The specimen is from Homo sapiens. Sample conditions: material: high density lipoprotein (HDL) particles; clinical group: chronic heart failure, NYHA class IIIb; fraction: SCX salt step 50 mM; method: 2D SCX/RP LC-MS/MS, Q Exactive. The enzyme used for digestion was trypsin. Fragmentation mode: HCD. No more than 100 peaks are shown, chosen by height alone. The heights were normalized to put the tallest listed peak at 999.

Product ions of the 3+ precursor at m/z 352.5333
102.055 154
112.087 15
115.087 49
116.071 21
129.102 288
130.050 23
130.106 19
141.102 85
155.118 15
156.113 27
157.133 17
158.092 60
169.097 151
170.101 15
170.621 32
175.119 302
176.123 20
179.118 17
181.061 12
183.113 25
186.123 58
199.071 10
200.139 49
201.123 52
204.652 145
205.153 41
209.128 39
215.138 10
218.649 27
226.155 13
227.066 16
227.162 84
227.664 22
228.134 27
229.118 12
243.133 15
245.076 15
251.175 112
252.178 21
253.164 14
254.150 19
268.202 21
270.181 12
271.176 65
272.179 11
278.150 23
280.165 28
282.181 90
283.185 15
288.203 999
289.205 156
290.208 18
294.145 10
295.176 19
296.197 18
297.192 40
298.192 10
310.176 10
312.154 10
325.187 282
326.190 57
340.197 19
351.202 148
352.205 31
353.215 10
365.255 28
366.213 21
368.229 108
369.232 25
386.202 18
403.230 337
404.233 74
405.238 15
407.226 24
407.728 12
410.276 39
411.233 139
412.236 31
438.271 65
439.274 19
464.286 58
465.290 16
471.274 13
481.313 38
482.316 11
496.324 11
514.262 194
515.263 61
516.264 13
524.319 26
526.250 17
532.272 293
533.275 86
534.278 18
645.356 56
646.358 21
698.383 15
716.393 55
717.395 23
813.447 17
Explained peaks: y1 +R at 175.119; y2 +L at 288.203; y3 +D at 403.230; y4 +E at 532.272; y5 +L at 645.356; y6 +A at 716.393; y7 +P at 813.447; y7²⁺ at 407.226; y8²⁺ +K at 471.274; b3 +[Carbamyl]-AKP at 340.197; b4 +A at 411.233; b5 +L at 524.319; y1-NH3 at 158.092; y2-NH3 at 271.176; y3-NH3 at 386.202; y4-H2O at 514.262; y6-H2O at 698.383; b5-NH3²⁺ at 254.150; a5 at 496.324; internal PA-CO at 141.102; internal PA at 169.097; internal DL-CO at 201.123; internal LE-CO at 215.138; internal KP at 226.155; internal ED-H2O at 227.066; internal DL at 229.118; internal LE at 243.133; internal ED at 245.076; internal PAL at 282.181; internal KPA at 297.192; internal KPAL at 410.276; internal PALED at 526.250; immonium E at 102.055; immonium R-NH3 at 112.087; internal PA iso1 at 170.101; y1 iso1 at 176.123; y2-NH3 iso1 at 272.179; internal PAL iso1 at 283.185; y2 iso1 at 289.205; y2 iso2 at 290.208; internal KPA iso1 at 298.192; y3 iso1 at 404.233; y3 iso2 at 405.238; y7²⁺ iso1 at 407.728; b4 iso1 at 412.236; y4-H2O iso1 at 515.263; y4-H2O iso2 at 516.264; y4 iso1 at 533.275; y4 iso2 at 534.278; y5 iso1 at 646.358; y6 iso1 at 717.395
Peptide: [Carbamyl]-AKPALEDLR
Estimated probability: 99%
Also possible: none
Theoretical neutral mass: 1054.5771 Da
Bond coverage: 8 of 8
Protein: Apolipoprotein A-I (APOA1, P02647)
Species: Homo sapiens
Stretches of unproven order: none